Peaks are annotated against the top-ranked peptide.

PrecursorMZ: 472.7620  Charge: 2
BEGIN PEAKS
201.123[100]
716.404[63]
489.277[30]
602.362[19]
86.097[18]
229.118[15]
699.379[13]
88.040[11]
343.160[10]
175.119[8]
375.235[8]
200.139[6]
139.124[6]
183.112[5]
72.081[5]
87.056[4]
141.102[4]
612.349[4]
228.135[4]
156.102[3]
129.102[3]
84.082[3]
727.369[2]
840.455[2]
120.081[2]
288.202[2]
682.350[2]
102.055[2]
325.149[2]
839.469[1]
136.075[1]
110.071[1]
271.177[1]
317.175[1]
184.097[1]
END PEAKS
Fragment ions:
175.12 → y1 +R
288.20 → y2 +L
375.24 → y3 +S
489.28 → y4 +N
602.36 → y5 +L
716.40 → y6 +N
229.12 → b2 +DI
343.16 → b3 +N
271.18 → y2-17
699.38 → y6-17
325.15 → b3-18
88.04 → a1
201.12 → a2
200.14 → internal IN-28
228.14 → internal IN
86.10 → L/I immonium
87.06 → N immonium
Sequence: DINLNSLR
How sure: secure, 99%
Modifications: none | Theoretical neutral mass: 943.5087 Da | Error: +0.8 ppm | Intensity explained: 86% | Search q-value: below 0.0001 | Protein: Elongator complex protein 3 (SMACR_03929, A0A8S8ZVV1) | Position in protein: 50-57 | Observed mass: 943.509 Da | Residues the ladder does not order: D1-I2

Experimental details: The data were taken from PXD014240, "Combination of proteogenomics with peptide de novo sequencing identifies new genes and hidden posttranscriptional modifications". This sample is of Sordaria macrospora origin. Sample conditions: strain: R19027 (wild type); genotype: wild type; genome: PRJNA391581; material: mycelium; time: 7 days; medium: BMM liquid medium; method: trypsin digestion, pH 8. Protease for the digest: trypsin.